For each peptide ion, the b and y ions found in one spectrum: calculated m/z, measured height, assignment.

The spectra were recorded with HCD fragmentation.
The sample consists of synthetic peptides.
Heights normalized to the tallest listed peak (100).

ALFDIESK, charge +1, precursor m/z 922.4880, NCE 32
147.113 6 y1
185.128 47 b2
234.145 42 y2
332.197 14 b3
363.187 33 y3
447.224 100 b4
476.271 32 y4
560.308 13 b5
591.298 22 y5
689.350 9 b6
738.367 26 y6
851.451 3 y7

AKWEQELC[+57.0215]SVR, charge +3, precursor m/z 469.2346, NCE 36
175.119 28 y1
200.139 11 b2
261.129 4 y4^2
274.187 8 y2
361.219 41 y3
386.219 6 b3
515.261 6 b4
521.250 100 y4
523.242 4 b8^2
634.334 27 y5
643.320 4 b5
763.377 8 y6
772.362 6 b6
1020.478 2 y8

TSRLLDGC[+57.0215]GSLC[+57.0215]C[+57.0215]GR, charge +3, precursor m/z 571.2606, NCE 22
175.119 2 y1
189.087 1 b2
232.140 6 y2
276.604 12 y4^2
333.147 18 y5^2
343.695 2 b6^2
345.188 1 b3
372.206 3 b7^2
376.663 8 y6^2
392.171 20 y3
405.173 14 y7^2
452.221 12 b8^2
458.272 2 b4
480.732 9 b9^2
485.189 8 y8^2
513.699 7 y9^2
524.248 22 b10^2
552.202 100 y4
580.790 8 b11^2
660.805 4 b12^2
665.286 40 y5
686.383 12 b6
740.821 1 b13^2
743.405 12 b7
752.318 19 y6
762.347 4 y13^2
805.863 2 y14^2
809.339 38 y7
903.435 11 b8
960.457 8 b9
1047.489 14 b10
1160.573 5 b11

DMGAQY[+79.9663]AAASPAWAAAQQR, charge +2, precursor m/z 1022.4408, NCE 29
175.119 5 y1
247.075 2 b2
303.178 7 y2
304.096 11 b3
375.133 9 b4
431.236 10 y3
502.273 14 y4
503.192 6 b5
573.310 19 y5
644.347 27 y6
746.221 15 b6
817.259 16 b7
830.427 14 y7
835.378 3 y15^2
888.296 19 b8
901.464 4 y8
959.333 14 b9
998.517 100 y9
1046.365 10 b10
1085.549 66 y10
1156.586 42 y11
1214.455 1 b12
1227.623 33 y12
1298.660 27 y13
1400.534 2 b13
1541.690 11 y14

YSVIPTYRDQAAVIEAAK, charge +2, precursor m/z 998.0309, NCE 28
289.187 100 y3
350.171 100 b3
766.907 100 y14^2
1532.807 100 y14

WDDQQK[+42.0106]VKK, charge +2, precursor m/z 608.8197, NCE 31
147.113 45 y1
275.208 37 y2
302.114 24 b2
374.276 16 y3
400.753 13 y6^2
417.140 15 b3
458.267 55 y7^2
515.780 44 y8^2
544.382 24 y4
545.199 3 b4
672.440 26 y5
673.258 8 b5
800.499 32 y6
843.363 8 b6
915.526 91 y7
942.432 5 b7
1030.553 100 y8
1070.526 3 b8

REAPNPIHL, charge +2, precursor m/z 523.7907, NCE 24
269.161 81 y2
333.172 8 b6^2
357.188 1 b3
389.714 5 b7^2
458.243 100 b8^2
479.298 7 y4
568.284 21 b5
778.421 68 b7

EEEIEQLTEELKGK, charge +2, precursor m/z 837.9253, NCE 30
147.113 17 y1
259.092 37 b2
332.229 28 y3
388.135 82 b3
445.313 19 y4
501.219 19 b4
574.356 19 y5
587.819 7 y10^2
630.262 9 b5
644.361 10 y11^2
703.398 21 y6
708.883 15 y12^2
758.320 9 b6
804.446 73 y7
871.404 9 b7
917.530 61 y8
1045.589 50 y9
1174.631 100 y10
1287.715 26 y11
1416.758 13 y12

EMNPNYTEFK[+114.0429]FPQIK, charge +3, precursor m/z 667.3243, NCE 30
147.113 17 y1
260.197 12 y2
261.090 19 b2
316.692 3 y5^2
388.255 5 y3
437.761 10 y6^2
472.186 3 b4
485.308 100 y4
511.295 18 y7^2
586.229 2 b5
626.340 7 y9^2
632.377 62 y5
707.872 8 y10^2
764.893 6 y11^2
813.420 86 y12^2
870.441 16 y13^2
874.515 25 y6
1021.583 23 y7
1150.625 13 y8
1251.673 19 y9
1414.737 9 y10
1528.779 2 y11

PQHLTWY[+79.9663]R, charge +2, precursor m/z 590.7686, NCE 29
175.119 12 y1
226.119 44 b2
363.178 29 b3
418.149 11 y2
476.262 14 b4
478.213 97 y6^2
542.242 8 y7^2
577.309 2 b5
604.228 24 y3
705.276 100 y4
818.360 77 y5
955.419 100 y6

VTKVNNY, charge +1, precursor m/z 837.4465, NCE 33
182.081 4 y1
201.123 13 b2
296.124 17 y2
329.218 45 b3
410.167 11 y3
428.287 100 b4
509.235 7 y4
542.330 30 b5
637.330 31 y5
656.373 17 b6
738.378 9 y6

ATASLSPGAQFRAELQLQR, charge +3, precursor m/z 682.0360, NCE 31
173.092 13 b2
175.119 6 y1
244.129 1 b3
331.161 6 b4
531.277 1 b6
644.860 2 y10^2
657.404 3 y5
680.378 2 y11^2
708.889 7 y12^2
757.415 100 y13^2
786.447 3 y6
800.931 95 y14^2
857.484 31 y7
900.989 38 y16^2
936.508 35 y17^2
987.032 1 y18^2

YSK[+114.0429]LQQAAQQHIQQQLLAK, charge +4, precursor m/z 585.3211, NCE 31
147.113 17 y1
218.150 22 y2
247.124 2 b3^2
251.103 15 b2
303.666 11 b4^2
331.234 17 y3
367.695 16 b5^2
431.725 7 b6^2
444.318 8 y4
467.243 5 b7^2
493.241 12 b3
539.822 13 y9^2
572.377 5 y5
578.320 7 y15^3
603.851 10 y10^2
606.325 18 b4
632.322 3 b15^3
667.881 11 y11^2
696.727 7 y17^3
699.350 3 b11^2
700.435 7 y6
703.399 100 y12^2
725.738 6 y18^3
731.391 3 b18^3
734.383 14 b5
738.918 84 y13^2
802.947 20 y14^2
828.494 27 y7
862.442 6 b6
866.976 9 y15^2
923.518 11 y16^2
933.479 4 b7
941.578 21 y8
1004.516 4 b8
1078.637 20 y9
1206.695 5 y10
1405.791 2 y12

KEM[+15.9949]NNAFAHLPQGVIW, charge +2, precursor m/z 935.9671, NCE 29
205.097 12 y1
258.145 2 b2
318.181 19 y2
405.180 2 b3
474.271 2 y4
519.223 1 b4
530.237 20 b9^2
586.779 18 b10^2
602.330 2 y5
633.266 3 b5
635.306 3 b11^2
699.382 64 y6
704.303 4 b6
727.846 43 b13^2
777.380 100 b14^2
812.466 11 y7
833.922 60 b15^2
851.372 6 b7
922.409 10 b8
949.525 6 y8
1020.562 4 y9
1059.468 17 b9
1167.631 3 y10
1172.552 52 b10
1238.668 1 y11